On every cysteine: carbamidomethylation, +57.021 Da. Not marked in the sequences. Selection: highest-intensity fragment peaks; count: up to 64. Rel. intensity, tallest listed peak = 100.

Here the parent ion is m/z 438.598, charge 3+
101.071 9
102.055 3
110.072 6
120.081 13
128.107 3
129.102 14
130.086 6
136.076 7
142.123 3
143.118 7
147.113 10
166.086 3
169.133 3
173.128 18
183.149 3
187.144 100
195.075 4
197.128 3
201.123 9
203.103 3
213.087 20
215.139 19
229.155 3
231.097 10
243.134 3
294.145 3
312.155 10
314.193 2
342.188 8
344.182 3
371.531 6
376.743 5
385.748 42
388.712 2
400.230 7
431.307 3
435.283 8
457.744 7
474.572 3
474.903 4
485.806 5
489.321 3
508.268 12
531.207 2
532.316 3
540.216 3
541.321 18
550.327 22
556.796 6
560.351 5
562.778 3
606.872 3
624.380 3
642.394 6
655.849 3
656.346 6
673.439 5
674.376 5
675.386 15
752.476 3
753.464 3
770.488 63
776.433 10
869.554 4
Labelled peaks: 147.113 is y1 +K, 431.307 is y3 +RK, 560.351 is y4 +E, 673.439 is y5 +L, 770.488 is y6 +P, 385.748 is y6++, 869.554 is y7 +V, 435.283 is y7++, 485.806 is y8++ +T, 550.327 is y9++ +E, 606.872 is y10++ +L, 215.139 is b2 +TL, 344.182 is b3 +E, 129.102 is y1-H2O, 130.086 is y1-NH3, 752.476 is y6-H2O, 753.464 is y6-NH3, 376.743 is y6-H2O++, 541.321 is y9-H2O++, 197.128 is b2-H2O, 187.144 is a2, 173.128 is internal TV-CO, 201.123 is internal TV, 203.103 is internal ET-CO, 213.087 is internal ET-H2O, 231.097 is internal ET, 243.134 is internal LE, 624.380 is internal PLERK, 102.055 is Imm-E
Sequence: TLETVPLERKK (99%)
Mods: none | Elemental formula: C58H104N16O18 | Monoisotopic mass: 1312.7715 Da | Matched intensity: 68% | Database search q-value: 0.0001 | Order not fixed by the main ion series: R9-K10

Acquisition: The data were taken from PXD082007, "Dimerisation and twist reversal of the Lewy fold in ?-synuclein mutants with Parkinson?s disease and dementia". Source species: Homo sapiens. Experimental condition: material: brain; extract: sarkosyl-insoluble fraction; method: label-free LC-MS/MS, Q Exactive Plus. Proteolytic enzyme: trypsin. The data were collected using HCD fragmentation.